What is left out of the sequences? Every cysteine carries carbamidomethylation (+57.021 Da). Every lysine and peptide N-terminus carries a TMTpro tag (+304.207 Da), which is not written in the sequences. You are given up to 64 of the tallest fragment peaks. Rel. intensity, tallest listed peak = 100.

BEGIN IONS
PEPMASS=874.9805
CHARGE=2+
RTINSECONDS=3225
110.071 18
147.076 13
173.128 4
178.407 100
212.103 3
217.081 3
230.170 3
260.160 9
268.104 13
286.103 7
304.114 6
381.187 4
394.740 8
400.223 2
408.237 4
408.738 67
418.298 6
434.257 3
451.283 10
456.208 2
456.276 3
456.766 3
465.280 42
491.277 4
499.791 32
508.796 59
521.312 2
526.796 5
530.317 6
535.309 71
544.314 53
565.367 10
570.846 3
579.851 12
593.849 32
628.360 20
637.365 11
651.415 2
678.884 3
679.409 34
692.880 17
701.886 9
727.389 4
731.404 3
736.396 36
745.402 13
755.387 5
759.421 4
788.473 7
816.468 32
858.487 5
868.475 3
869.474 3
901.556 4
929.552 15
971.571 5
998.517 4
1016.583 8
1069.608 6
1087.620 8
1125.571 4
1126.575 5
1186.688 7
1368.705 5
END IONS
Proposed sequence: LFNHLSAVSESIQ (0.99)
Backbone bonds with an ion: 12 of 12 | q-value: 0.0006 | Precursor neutral mass: 1747.946 Da | Residues whose order the peaks leave open: none
Annotated peaks: 110.071 -> imm H, 147.076 -> y_1, 217.081 -> internal SE, 260.160 -> y_2, 286.103 -> internal SES-H2O, 304.114 -> internal SES, 418.298 -> b_1, 499.791 -> b_6-H2O 2+, 508.796 -> b_6 2+, 535.309 -> b_7-H2O 2+, 544.314 -> b_7 2+, 565.367 -> b_2, 593.849 -> b_8 2+, 628.360 -> b_9-H2O 2+, 637.365 -> b_9 2+, 651.415 -> a_3, 679.409 -> b_3, 692.880 -> b_10-H2O 2+, 701.886 -> b_10 2+, 736.396 -> b_11-H2O 2+, 745.402 -> b_11 2+, 788.473 -> a_4, 816.468 -> b_4, 901.556 -> a_5, 929.552 -> b_5, 1016.583 -> b_6, 1069.608 -> b_7-H2O, 1087.620 -> b_7, 1186.688 -> b_8

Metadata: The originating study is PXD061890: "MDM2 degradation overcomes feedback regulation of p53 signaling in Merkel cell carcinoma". Origin (species): Homo sapiens. Cleavage enzyme: trypsin. Instrument = Orbitrap Fusion Lumos; fragmentation = HCD.